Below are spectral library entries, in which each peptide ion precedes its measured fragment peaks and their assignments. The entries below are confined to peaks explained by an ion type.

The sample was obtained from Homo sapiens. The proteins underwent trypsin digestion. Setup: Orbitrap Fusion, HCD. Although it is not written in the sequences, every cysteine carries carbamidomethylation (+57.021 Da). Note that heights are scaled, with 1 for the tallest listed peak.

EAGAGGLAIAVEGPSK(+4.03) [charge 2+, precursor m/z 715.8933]
173.091 ; intensité 0.21 [a(2)+]
183.076 ; intensité 0.29 [b(2)-H2O+]
335.223 ; intensité 0.22 [y(3)+]
392.243 ; intensité 0.53 [y(4)+]
425.178 ; intensité 0.41 [b(6)-H2O+]
521.286 ; intensité 0.50 [y(5)+]
538.263 ; intensité 0.20 [b(7)-H2O+]
620.356 ; intensité 0.33 [y(6)+]
691.392 ; intensité 1.00 [y(7)+]
804.483 ; intensité 0.78 [y(8)+]
875.514 ; intensité 0.99 [y(9)+]
1045.612 ; intensité 0.29 [y(11)+]
1102.634 ; intensité 0.73 [y(12)+]
P(correct): 0.99

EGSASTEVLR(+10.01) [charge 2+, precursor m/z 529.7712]
169.061 ; intensité 0.10 [b(2)-H2O+]
185.128 ; intensité 0.28 [y(1)+]
256.093 ; intensité 0.12 [b(3)-H2O+]
298.210 ; intensité 0.14 [y(2)+]
397.281 ; intensité 0.19 [y(3)+]
526.325 ; intensité 0.32 [y(4)+]
627.369 ; intensité 0.63 [y(5)+]
714.402 ; intensité 1.00 [y(6)+]
785.449 ; intensité 0.27 [y(7)+]
872.474 ; intensité 0.20 [y(8)+]
874.401 ; intensité 0.36 [b(9)+]
929.499 ; intensité 0.13 [y(9)+]
P(correct): 0.99

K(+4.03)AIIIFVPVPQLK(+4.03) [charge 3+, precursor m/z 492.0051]
120.081 ; intensité 0.32 [imm F]
169.133 ; intensité 0.19 [internal-VP-CO]
197.128 ; intensité 0.06 [internal-VP]
226.118 ; intensité 0.24 [internal-PQ]
264.222 ; intensité 0.07 [y(2)+]
317.249 ; intensité 0.04 [b(3)+]
339.202 ; intensité 0.14 [internal-PQL]
343.230 ; intensité 0.07 [y(6)++]
402.340 ; intensité 0.04 [a(4)+]
430.331 ; intensité 0.12 [b(4)+]
489.332 ; intensité 1.00 [y(4)+]
515.422 ; intensité 0.05 [a(5)+]
535.326 ; intensité 0.05 [internal-PVPQL]
543.417 ; intensité 0.32 [b(5)+]
662.487 ; intensité 0.08 [a(6)+]
685.454 ; intensité 0.49 [y(6)+]
690.486 ; intensité 0.44 [b(6)+]
789.551 ; intensité 0.08 [b(7)+]
P(correct): 0.99